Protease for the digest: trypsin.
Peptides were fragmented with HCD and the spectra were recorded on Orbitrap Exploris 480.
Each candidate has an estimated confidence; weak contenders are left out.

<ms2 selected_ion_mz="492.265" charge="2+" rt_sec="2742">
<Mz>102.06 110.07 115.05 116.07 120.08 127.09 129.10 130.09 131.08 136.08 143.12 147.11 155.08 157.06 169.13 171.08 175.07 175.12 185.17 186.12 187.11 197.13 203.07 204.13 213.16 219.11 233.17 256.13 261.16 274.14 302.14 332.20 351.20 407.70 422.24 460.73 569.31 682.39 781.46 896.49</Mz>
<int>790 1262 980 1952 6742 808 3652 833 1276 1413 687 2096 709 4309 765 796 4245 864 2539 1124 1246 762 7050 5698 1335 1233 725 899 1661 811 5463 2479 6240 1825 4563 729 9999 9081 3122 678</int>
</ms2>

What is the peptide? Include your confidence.
SDVLFAFGK [99%]

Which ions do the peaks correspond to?
imm. F 120.08
y1-H2O 129.10
y1-NH3 130.09
y1 147.11
a2 175.07
internal VL-CO 185.17
y2-H2O 186.12
y2-NH3 187.11
b2 203.07
y2 204.13
internal VL 213.16
internal FA 219.11
internal LF-CO 233.17
internal LF 261.16
a3 274.14
b3 302.14
internal LFA 332.20
y3 351.20
y4 422.24
y5 569.31
y6 682.39
y7 781.46
y8 896.49

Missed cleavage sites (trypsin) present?
No.